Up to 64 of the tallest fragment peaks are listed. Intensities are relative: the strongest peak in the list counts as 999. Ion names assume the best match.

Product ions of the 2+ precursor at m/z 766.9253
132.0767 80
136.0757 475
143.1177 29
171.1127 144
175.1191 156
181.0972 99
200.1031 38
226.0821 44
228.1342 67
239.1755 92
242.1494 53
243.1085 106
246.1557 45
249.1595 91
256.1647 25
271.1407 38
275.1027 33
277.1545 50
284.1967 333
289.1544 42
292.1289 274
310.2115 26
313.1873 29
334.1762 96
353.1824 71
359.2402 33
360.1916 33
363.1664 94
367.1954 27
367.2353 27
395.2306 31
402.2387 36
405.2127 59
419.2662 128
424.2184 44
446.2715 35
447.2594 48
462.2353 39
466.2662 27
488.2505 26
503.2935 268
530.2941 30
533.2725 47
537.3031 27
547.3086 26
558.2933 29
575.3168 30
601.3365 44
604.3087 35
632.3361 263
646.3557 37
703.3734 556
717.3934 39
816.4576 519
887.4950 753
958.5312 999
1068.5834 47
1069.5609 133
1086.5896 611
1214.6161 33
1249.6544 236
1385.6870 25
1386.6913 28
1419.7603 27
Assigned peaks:
* 958.5312 = y10
* 887.4950 = y9
* 1086.5896 = y11
* 703.3734 = y7
* 816.4576 = y8
* 136.0757 = immonium Y
* 284.1967 = b3
* 292.1289 = YQ internal
* 503.2935 = y5
* 632.3361 = y6
* 1249.6544 = y12
* 175.1191 = y1
* 171.1127 = b2
* 1069.5609 = b11-H2O
* 419.2662 = a4
* 334.1762 = GLY internal
* 363.1664 = YQA internal
* 249.1595 = LY-CO internal
* 405.2127 = LYQ internal
* 277.1545 = LY internal
* 447.2594 = b4
* 1068.5834 = y11-H2O
* 246.1557 = y2
* 462.2353 = GLYQ internal
* 717.3934 = b7
* 271.1407 = QAA internal
* 200.1031 = QA internal
* 646.3557 = b6
* 446.2715 = y4
* 359.2402 = y3
* 575.3168 = b5
* 143.1177 = a2
* 558.2933 = b5-NH3
* 1419.7603 = y14
* 256.1647 = AAL internal
Candidate: LGLYQAALAEGSLAR
Assignment confidence: 50%
Not ruled out: LGLYQAALAEGSIAR, 50%
The I/L forms fit the peaks equally well.
Observed mass: 1531.836 Da

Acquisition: The origin of the sample is Microbacterium sp. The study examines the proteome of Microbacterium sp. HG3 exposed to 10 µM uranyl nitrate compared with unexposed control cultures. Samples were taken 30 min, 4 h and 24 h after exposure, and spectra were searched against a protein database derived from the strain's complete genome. Experimental condition: strain: HG3. The enzyme used for digestion was trypsin. Instrument used: Q Exactive HF.